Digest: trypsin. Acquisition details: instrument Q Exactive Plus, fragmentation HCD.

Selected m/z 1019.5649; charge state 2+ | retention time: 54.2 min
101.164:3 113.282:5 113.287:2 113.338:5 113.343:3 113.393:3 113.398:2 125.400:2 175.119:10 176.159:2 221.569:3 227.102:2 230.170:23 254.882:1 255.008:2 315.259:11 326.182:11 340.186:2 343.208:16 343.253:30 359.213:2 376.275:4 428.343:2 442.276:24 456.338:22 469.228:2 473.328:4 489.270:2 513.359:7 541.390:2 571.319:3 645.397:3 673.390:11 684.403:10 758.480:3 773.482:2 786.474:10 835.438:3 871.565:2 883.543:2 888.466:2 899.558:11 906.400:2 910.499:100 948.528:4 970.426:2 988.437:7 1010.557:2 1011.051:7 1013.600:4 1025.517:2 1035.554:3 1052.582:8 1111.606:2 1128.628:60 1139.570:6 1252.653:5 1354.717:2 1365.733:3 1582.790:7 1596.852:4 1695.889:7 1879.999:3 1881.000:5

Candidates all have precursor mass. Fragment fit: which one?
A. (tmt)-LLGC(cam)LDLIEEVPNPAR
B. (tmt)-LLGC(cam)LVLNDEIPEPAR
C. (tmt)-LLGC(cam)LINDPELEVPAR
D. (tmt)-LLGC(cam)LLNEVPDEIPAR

C, which is (tmt)-LLGC(cam)LINDPELEVPAR.

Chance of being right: 99%
Explained peaks: 175.119 [y1], 227.102 [int PE], 230.170 [whole tag], 315.259 [a1], 326.182 [y3-NH3], 340.186 [int PEL], 343.208 [y3], 343.253 [b1], 428.343 [a2], 442.276 [y4], 456.338 [b2], 469.228 [int PELE], 513.359 [b3], 571.319 [y5], 645.397 [a4], 673.390 [b4], 684.403 [y6], 758.480 [a5], 786.474 [b5], 871.565 [a6], 899.558 [b6], 910.499 [y8], 1010.557 [parent-H2O++], 1011.051 [parent-NH3++], 1013.600 [b7], 1025.517 [y9], 1111.606 [b8-NH3], 1128.628 [b8], 1139.570 [y10], 1252.653 [y11], 1354.717 [b10], 1365.733 [y12], 1582.790 [y14], 1596.852 [b12]